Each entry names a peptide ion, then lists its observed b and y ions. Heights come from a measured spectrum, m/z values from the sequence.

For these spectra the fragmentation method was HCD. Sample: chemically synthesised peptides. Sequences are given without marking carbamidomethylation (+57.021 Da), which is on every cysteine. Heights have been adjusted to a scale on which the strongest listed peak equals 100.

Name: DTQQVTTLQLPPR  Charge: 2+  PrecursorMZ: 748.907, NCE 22
369.224 (100) <y3>
925.547 (51) <y8>
1128.589 (39) <b10>
572.267 (27) <b5>
1024.615 (17) <y9>
482.309 (16) <y4>
610.367 (16) <y5>
473.199 (15) <b4>
723.451 (11) <y6>
824.499 (10) <y7>
1152.674 (10) <y10>
887.447 (8) <b8>
1015.505 (8) <b9>
673.315 (5) <b6>
345.140 (4) <b3>
640.870 (4) <y11++>
272.172 (2) <y2>
576.840 (2) <y10++>
774.363 (2) <b7>
175.119 (1) <y1>

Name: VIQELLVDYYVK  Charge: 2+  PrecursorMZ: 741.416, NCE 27
899.487 (100) <y7>
786.403 (99) <y6>
1141.614 (89) <y9>
1269.672 (81) <y10>
1012.571 (63) <y8>
687.335 (57) <y5>
470.261 (41) <b4>
213.160 (40) <b2>
341.218 (32) <b3>
583.345 (30) <b5>
635.340 (26) <y10++>
572.308 (25) <y4>
696.429 (17) <b6>
147.113 (14) <y1>
409.245 (14) <y3>
246.181 (12) <y2>
691.882 (6) <y11++>
795.497 (6) <b7>
1382.757 (4) <y11>
1073.588 (1) <b9>
1236.651 (1) <b10>

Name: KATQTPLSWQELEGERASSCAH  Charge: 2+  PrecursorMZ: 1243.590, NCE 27
1166.055 (100) <b21++>
1179.543 (61) <y21++>
1144.024 (56) <y20++>
530.293 (47) <b5>
974.411 (37) <y9>
740.430 (28) <b7>
978.947 (23) <y17++>
788.347 (21) <y7>
156.077 (20) <y1>
1029.471 (19) <y18++>
1130.537 (16) <b20++>
827.462 (15) <b8>
1013.541 (15) <b9>
1216.537 (15) <y11>
1103.453 (14) <y10>
429.246 (9) <b4>
474.177 (9) <y4>
561.209 (9) <y5>
1270.643 (8) <b11>

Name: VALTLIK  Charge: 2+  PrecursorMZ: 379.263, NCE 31
658.450 (100) <y6>
587.413 (75) <y5>
260.197 (58) <y2>
171.113 (51) <b2>
474.329 (44) <y4>
147.113 (34) <y1>
373.281 (27) <y3>
284.197 (3) <b3>
385.245 (2) <b4>

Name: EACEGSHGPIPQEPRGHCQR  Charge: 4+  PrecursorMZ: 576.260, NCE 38
632.802 (100) <y10++>
766.381 (83) <y13++>
455.725 (69) <y7++>
737.870 (51) <y12++>
556.943 (15) <y14+++>
584.275 (13) <y9++>
175.119 (11) <y1>
657.289 (9) <y5>
689.344 (7) <y11++>
834.910 (7) <y14++>
422.204 (6) <y10+++>
520.246 (6) <y8++>
906.937 (4) <y16++>
910.442 (4) <y7>
568.258 (3) <b16+++>
604.961 (3) <y16+++>
463.208 (2) <y3>
878.426 (2) <y15++>
201.087 (1) <b2>
303.178 (1) <y2>
647.975 (1) <y17+++>

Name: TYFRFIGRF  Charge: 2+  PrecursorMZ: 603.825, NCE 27
521.285 (100) <b8++>
639.361 (49) <y5>
265.118 (48) <b2>
166.086 (31) <y1>
828.440 (30) <b6>
379.209 (22) <y3>
568.288 (21) <b4>
471.769 (17) <y7++>
492.293 (12) <y4>
885.462 (10) <b7>
412.187 (7) <b3>
553.301 (7) <y8++>
398.235 (6) <y6++>
715.356 (5) <b5>

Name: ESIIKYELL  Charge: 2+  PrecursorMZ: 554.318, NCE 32
132.102 (100) <y1>
665.387 (54) <y5>
778.471 (43) <y6>
245.186 (42) <y2>
863.451 (35) <b7>
217.082 (24) <b2>
330.166 (15) <b3>
734.408 (14) <b6>
976.535 (11) <b8>
443.250 (9) <b4>
891.555 (9) <y7>
537.292 (5) <y4>
978.587 (3) <y8>
571.345 (2) <b5>